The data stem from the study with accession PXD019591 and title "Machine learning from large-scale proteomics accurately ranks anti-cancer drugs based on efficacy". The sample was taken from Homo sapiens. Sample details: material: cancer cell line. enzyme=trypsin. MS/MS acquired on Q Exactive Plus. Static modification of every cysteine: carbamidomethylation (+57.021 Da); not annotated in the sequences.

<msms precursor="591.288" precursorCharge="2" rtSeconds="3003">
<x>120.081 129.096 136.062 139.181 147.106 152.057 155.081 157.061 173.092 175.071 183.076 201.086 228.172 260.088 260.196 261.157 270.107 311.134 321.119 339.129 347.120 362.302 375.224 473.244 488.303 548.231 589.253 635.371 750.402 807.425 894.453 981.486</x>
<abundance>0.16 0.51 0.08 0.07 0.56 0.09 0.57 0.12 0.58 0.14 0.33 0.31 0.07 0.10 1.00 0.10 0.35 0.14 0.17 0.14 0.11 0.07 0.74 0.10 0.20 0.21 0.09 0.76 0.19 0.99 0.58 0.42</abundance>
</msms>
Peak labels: 260.196 (y2), 375.224 (y3), 488.303 (y4), 635.371 (y5), 750.402 (y6), 807.425 (y7), 894.453 (y8), 981.486 (y9), 201.086 (b2), 183.076 (b2-H2O), 270.107 (b3-H2O), 173.092 (a2), 157.061 (int SS-H2O), 175.071 (int SS), 260.088 (int SGD), 261.157 (int FL), 347.120 (int SSGD), 120.081 (Imm-F)
Assignment: EASSGDFLDLK, secure, 99%
Cleavages seen: 8 of 10; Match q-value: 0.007; From protein: Jupiter microtubule associated homolog 1 (JPT1, Q9UK76); Species: Homo sapiens; Measured neutral mass: 1180.561 Da; Specificity: one end was not made by the enzyme